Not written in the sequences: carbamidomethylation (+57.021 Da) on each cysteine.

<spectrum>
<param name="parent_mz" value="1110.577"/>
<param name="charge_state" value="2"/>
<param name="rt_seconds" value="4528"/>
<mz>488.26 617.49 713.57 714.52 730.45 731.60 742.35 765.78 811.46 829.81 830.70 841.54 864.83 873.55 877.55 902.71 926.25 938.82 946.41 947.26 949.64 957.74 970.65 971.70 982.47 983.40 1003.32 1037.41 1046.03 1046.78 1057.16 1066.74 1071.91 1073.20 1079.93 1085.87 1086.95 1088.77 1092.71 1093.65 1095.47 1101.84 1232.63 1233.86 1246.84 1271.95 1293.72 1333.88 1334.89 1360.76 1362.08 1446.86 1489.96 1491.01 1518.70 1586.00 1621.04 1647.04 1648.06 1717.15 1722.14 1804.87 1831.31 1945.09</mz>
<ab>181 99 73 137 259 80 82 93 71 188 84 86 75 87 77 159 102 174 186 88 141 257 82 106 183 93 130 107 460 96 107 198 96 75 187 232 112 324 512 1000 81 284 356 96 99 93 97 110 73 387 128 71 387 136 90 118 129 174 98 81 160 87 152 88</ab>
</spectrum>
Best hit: QKLETMEQFQQVIEQGKR, probability 99%
Modifications: none; Matched intensity: 37%; Bond coverage: 13 of 17; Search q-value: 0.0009; Organism: Thermaerobacillus caldiproteolyticus; Order not fixed by the main ion series: K2-L3, Q15-R18
Annotation: [(488.26, "y4"), (617.49, "y5"), (730.45, "y6"), (829.81, "y7"), (957.74, "y8"), (1085.87, "y9"), (1232.63, "y10"), (1360.76, "y11"), (1489.96, "y12"), (1621.04, "y13"), (1722.14, "y14"), (926.25, "y15^2+"), (1046.78, "y17^2+"), (714.52, "b6-NH3"), (970.65, "b8-H2O"), (971.70, "b8-NH3"), (1246.84, "b10-NH3"), (1586.00, "b13-H2O"), (1101.84, "parent-H2O^2+"), (830.70, "y7 isotope"), (1086.95, "y9 isotope")]

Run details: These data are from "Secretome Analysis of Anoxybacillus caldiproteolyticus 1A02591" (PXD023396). The specimen is from Thermaerobacillus caldiproteolyticus. Experimental condition: strain: 1A02591; material: culture supernatant (secretome); medium: casein medium (0.3% casein, 0.2% yeast extract, artificial seawater, pH 7.5); time: 12 h growth at 55°C; extract: TCA/acetone precipitated proteins, trypsin digest; genome: JAEILW000000000. Digestion protease: trypsin. These are CID spectra acquired on LTQ Orbitrap Elite. The fragment scans are low resolution (about ±0.5 m/z).